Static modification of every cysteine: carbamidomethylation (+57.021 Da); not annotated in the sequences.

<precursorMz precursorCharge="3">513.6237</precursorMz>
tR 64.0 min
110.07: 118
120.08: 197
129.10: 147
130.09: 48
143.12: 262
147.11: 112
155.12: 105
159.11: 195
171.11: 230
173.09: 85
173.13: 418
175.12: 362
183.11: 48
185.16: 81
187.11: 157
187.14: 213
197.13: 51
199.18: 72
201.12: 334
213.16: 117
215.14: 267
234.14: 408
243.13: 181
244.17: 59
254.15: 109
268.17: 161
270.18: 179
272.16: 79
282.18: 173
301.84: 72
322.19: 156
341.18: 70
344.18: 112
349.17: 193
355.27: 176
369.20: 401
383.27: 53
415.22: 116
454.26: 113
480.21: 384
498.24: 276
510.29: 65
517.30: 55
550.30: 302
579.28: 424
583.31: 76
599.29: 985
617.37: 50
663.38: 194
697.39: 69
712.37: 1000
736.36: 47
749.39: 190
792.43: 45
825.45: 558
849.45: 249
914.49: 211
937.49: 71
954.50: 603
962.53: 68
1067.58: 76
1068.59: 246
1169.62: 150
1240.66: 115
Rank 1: LSVATLEILTEGHR
Posterior probability: 0.99
Alternatives: none close
Modified residues: none
Elemental formula: C67H115N19O22
Monoisotopic mass: 1537.8464 Da
Precursor mass error: +1.9 ppm
Matched intensity: 58%
Residues the ladder does not order: L1-S2, V3-T5, G12-H13
Ions assigned: 175.12 -> y1, 369.20 -> y3, 498.24 -> y4, 599.29 -> y5, 712.37 -> y6, 825.45 -> y7, 954.50 -> y8, 1067.58 -> y9, 201.12 -> b2, 183.11 -> b2-18, 282.18 -> b3-18, 454.26 -> b5-18, 173.13 -> a2, 143.12 -> internal-VA-28, 159.11 -> internal-SV-28, 171.11 -> internal-VA, 173.09 -> internal-AT, 187.11 -> internal-SV, 187.14 -> internal-TL-28, 197.13 -> internal-TL-18, 215.14 -> internal-TL, 243.13 -> internal-LE, 254.15 -> internal-VAT-18, 272.16 -> internal-VAT, 344.18 -> internal-TLE, 415.22 -> internal-ATLE, 110.07 -> Imm-H
Likely also present: LAHLDLEGLVMDSK/3 at m/z 514.27, with 147.11 -> y1, 234.14 -> y2, 322.19 -> b3, 349.17 -> y3, 480.21 -> y4, 550.30 -> b5, 579.28 -> y5, 663.38 -> b6, 749.39 -> y7, 792.43 -> b7, 849.45 -> b8, 962.53 -> b9

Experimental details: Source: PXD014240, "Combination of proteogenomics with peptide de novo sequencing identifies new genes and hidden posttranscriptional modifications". The biological source of the sample is Sordaria macrospora. The sample: strain: R19027 (wild type); genotype: wild type; genome: PRJNA391581; material: mycelium; time: 7 days; medium: BMM liquid medium; method: trypsin digestion, pH 8. Enzymatic digestion was performed using trypsin.